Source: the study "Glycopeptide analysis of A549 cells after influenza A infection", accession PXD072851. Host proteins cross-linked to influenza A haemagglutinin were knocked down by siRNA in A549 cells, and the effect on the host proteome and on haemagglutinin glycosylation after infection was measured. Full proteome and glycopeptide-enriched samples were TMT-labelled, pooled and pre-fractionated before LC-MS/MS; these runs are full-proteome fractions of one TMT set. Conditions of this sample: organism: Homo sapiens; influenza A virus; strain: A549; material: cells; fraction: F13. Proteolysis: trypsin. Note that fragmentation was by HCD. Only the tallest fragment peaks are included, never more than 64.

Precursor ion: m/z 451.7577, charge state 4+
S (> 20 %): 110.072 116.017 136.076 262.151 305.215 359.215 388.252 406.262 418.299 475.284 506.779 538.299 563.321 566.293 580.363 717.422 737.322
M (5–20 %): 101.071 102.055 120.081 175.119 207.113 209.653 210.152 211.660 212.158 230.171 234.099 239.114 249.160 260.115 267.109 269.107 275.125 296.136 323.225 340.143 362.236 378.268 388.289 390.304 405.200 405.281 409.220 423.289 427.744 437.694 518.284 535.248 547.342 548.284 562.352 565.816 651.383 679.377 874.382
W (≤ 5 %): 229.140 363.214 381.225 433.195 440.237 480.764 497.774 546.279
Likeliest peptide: (tmtpro)-TC(cam)ILGTHHEK(tmtpro)
Conf.: 0.99
Molecular formula: C66[13C]14H132N18[15N]4O22S; Theoretical neutral mass: 1802.9958 Da; Precursor mass error: +3.2 ppm; Matched intensity: 55%; Protein's organism: Homo sapiens; Precursor neutral mass: 1803.002 Da; Stretches of unproven order: G5-T6, E9-K10
Fragment ions: 102.055 [immonium E] | 110.072 [immonium H] | 239.114 [internal TH] | 267.109 [internal HE] | 275.125 [internal HH] | 296.136 [internal GTH] | 305.215 [intact tag] | 359.215 [y3(2+)] | 378.268 [a1] | 406.262 [b1] | 409.220 [internal LGTH] | 427.744 [y4(2+)] | 433.195 [internal GTHH] | 497.774 [y6-H2O(2+)] | 506.779 [y6(2+)] | 538.299 [a2] | 548.284 [b2-H2O] | 562.352 [y2-H2O] | 563.321 [y7(2+)] | 566.293 [b2] | 580.363 [y2] | 651.383 [a3] | 679.377 [b3] | 717.422 [y3]